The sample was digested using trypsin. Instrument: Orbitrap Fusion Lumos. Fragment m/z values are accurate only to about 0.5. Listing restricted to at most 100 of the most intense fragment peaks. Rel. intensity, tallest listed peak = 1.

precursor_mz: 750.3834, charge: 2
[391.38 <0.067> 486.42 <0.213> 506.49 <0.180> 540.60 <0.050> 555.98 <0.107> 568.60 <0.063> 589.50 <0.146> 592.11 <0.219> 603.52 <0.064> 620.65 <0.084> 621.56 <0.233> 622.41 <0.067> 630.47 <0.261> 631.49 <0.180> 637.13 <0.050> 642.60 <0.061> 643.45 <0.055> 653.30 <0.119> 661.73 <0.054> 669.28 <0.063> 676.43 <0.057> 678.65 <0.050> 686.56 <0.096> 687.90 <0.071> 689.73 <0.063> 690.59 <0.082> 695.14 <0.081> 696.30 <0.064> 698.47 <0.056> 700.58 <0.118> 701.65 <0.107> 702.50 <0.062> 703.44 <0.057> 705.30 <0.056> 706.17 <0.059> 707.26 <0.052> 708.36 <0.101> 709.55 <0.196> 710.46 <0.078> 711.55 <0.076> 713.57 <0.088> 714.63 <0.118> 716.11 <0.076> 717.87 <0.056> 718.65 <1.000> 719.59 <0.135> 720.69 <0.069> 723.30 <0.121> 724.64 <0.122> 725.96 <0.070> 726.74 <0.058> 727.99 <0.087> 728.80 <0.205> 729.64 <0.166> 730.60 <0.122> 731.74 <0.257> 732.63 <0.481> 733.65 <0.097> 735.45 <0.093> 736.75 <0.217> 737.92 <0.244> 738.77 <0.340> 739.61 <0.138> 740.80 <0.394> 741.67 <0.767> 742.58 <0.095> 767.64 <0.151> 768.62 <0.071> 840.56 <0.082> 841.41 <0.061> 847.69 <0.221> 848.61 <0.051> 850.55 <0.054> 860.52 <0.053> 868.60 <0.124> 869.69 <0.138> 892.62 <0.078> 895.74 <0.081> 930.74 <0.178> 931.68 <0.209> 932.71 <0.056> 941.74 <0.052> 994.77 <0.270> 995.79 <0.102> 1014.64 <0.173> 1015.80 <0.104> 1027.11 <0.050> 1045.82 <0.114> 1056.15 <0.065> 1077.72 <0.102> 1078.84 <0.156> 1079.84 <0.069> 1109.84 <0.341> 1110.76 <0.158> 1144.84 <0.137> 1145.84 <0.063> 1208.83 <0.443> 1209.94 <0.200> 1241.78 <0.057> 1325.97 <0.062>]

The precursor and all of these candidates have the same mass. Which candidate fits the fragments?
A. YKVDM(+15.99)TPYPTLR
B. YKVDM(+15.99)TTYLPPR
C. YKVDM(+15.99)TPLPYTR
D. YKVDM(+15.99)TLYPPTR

Pick A, YKVDM(+15.99)TPYPTLR.

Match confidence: almost certain
Peaks accounted for:
y4 486.42
y7 847.69
y8 994.77
y9 1109.84
y10 1208.83
b3 391.38
b4 506.49
b8 1014.64
b11 1325.97
parent-H2O++ 741.67
y7 isotope 848.61
y8 isotope 995.79
b8 isotope 1015.80
y9 isotope 1110.76
y10 isotope 1209.94